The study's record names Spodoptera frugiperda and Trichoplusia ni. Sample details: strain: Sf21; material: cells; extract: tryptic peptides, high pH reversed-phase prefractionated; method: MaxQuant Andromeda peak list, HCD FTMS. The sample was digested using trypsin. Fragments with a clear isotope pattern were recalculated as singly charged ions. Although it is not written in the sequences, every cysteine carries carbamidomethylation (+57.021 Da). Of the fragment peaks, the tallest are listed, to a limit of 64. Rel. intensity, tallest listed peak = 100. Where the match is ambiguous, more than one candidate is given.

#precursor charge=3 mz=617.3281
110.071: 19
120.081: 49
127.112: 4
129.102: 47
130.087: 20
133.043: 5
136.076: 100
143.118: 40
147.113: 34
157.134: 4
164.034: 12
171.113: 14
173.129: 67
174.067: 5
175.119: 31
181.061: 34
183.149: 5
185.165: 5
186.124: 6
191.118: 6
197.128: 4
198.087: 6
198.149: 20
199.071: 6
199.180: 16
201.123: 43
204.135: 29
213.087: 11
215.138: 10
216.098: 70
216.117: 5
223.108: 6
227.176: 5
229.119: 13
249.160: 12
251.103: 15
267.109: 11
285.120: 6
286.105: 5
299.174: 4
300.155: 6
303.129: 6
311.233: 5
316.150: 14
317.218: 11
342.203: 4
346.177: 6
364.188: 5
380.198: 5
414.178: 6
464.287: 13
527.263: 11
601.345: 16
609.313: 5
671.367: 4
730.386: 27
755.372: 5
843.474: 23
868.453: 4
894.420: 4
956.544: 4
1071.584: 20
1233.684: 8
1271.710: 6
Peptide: SQSLYSLDLIEHFLGK
Match probability: 99%
Modified residues: none
Theoretical neutral mass: 1848.9622 Da
Precursor error: +0.2 ppm
Bonds covered: 12 of 15
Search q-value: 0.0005
Specificity: one end was not made by the enzyme
Annotation:
ion	m/z
imm(H)	110.071
imm(F)	120.081
y1-H2O	129.102
y1-NH3	130.087
imm(Y)	136.076
internal LG-CO	143.118
y1	147.113
internal LG	171.113
internal SL-CO	173.129
y2-H2O	186.124
b2-H2O	198.087
b2-NH3	199.071
internal LI-CO	199.180
internal SL	201.123
y2	204.135
b2	216.098
internal YS-CO	223.108
internal LI	227.176
internal LD	229.119
internal YS	251.103
internal EH	267.109
b3-H2O	285.120
b3-NH3	286.105
b3	303.129
internal SLD	316.150
y3	317.218
internal LDL	342.203
internal SLY-H2O	346.177
internal SLY	364.188
internal EHF	414.178
y4	464.287
internal IEHF	527.263
y5	601.345
y6	730.386
y7	843.474
b8	894.420
y9	1071.584
y11	1271.710